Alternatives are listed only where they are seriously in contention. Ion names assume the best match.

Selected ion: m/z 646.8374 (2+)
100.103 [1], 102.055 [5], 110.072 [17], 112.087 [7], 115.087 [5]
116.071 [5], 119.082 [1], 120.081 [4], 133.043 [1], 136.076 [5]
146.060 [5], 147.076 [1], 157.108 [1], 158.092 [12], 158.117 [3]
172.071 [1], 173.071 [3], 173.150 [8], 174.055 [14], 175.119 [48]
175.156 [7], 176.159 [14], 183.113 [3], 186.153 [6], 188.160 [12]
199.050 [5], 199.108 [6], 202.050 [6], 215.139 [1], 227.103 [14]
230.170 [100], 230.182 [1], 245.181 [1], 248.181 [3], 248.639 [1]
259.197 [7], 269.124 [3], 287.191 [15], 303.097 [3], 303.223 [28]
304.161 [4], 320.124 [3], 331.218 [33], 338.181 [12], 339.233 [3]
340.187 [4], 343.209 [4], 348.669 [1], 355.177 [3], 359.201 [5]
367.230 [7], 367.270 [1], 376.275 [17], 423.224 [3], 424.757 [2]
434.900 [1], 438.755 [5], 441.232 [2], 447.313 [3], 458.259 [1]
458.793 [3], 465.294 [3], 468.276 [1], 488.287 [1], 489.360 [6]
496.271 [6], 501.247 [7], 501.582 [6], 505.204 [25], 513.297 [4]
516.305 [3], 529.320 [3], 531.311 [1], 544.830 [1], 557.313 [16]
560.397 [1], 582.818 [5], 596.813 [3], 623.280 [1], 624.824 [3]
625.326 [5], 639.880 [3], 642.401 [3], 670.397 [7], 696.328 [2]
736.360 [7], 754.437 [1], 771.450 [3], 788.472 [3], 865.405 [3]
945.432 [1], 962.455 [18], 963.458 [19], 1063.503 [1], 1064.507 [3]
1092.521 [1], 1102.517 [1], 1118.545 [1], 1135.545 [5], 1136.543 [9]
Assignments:
y1	175.119
y2	304.161
y4	623.280
y5	736.360
y6	865.405
y7	962.455
b1	331.218
b3	557.313
b4	670.397
b5	771.450
y1-H2O	157.108
y1-NH3	158.092
y3-NH3	505.204
y7-NH3	945.432
a1	303.223
a3	529.320
a4	642.401
int. PEL	340.187
int. PELT	441.232
imm(E)	102.055
imm(R-NH3)	112.087
tag ion	230.170
y7 iso1	963.458
Peptide: [+229.1629]-TPELTW[+31.9898]ER
Certainty: 90%
Modifications: a TMT 6/10/11-plex tag on the N-terminus and dioxidation on W6
Formula: C54[13C]4H90N13[15N]O19
Precursor error: -0.7 ppm
Share of listed intensity explained: 50%
Observed mass: 1291.660 Da

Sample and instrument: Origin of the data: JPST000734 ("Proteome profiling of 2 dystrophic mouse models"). Sample: Mus musculus. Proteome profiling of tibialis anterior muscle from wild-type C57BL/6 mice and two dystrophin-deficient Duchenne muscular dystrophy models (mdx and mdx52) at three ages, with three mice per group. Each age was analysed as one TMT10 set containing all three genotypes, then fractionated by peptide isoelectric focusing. Sample details: strain: C57BL/6 background; material: tibialis anterior muscle; health: mixed: healthy and Duchenne muscular dystrophy models; multiplexed genotypes: wild type, mdx, mdx52 (3 mice each); fraction: IEF fraction 51. Digestion was done with trypsin. Peptides were fragmented with HCD and the spectra were recorded on Q Exactive.